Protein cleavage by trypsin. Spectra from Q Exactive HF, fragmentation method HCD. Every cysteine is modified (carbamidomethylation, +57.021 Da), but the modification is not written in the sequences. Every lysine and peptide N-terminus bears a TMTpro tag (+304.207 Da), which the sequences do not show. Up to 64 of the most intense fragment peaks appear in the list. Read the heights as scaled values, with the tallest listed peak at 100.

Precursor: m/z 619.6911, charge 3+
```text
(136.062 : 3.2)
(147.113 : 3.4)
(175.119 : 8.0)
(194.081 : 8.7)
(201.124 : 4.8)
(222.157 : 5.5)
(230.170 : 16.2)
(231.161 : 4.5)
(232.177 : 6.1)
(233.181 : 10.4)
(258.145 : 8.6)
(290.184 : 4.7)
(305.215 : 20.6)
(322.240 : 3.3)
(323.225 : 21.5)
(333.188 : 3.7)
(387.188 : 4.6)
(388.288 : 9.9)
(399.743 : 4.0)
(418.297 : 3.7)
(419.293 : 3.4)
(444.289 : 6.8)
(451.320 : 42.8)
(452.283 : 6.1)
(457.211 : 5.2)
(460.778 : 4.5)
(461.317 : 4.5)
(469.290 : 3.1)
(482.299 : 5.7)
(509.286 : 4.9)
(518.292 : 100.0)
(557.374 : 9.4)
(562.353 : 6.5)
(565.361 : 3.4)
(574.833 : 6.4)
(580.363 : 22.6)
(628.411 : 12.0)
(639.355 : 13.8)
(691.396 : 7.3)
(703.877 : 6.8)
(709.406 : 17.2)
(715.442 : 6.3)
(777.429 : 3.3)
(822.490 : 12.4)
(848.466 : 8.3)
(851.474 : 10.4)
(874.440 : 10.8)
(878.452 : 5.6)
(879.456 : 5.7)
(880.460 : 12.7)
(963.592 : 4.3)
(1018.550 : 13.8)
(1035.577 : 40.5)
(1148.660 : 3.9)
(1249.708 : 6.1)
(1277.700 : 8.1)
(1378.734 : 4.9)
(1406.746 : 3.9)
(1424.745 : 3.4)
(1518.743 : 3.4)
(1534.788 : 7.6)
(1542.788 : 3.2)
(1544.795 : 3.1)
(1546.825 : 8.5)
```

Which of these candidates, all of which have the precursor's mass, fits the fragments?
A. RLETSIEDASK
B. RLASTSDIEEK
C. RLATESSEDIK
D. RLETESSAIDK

B
Count of matched b and y ions: 5 for A, 16 for B, 6 for C and 5 for D.

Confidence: secure, 99%
Matched peaks: b1 2+ at 231.161 | intact tag at 305.215 | b3 2+ at 323.225 | y1 at 451.320 | b6 2+ at 460.778 | b1 at 461.317 | b7-H2O 2+ at 509.286 | b7 2+ at 518.292 | b2-NH3 at 557.374 | y2-H2O at 562.353 | b8 2+ at 574.833 | y2 at 580.363 | b3-NH3 at 628.411 | b9 2+ at 639.355 | y3-H2O at 691.396 | b10 2+ at 703.877 | y3 at 709.406 | b4-NH3 at 715.442 | y4 at 822.490 | b7-NH3 at 1018.550 | b7 at 1035.577 | b8 at 1148.660 | a9 at 1249.708 | b9 at 1277.700 | y10-H2O at 1378.734 | b10 at 1406.746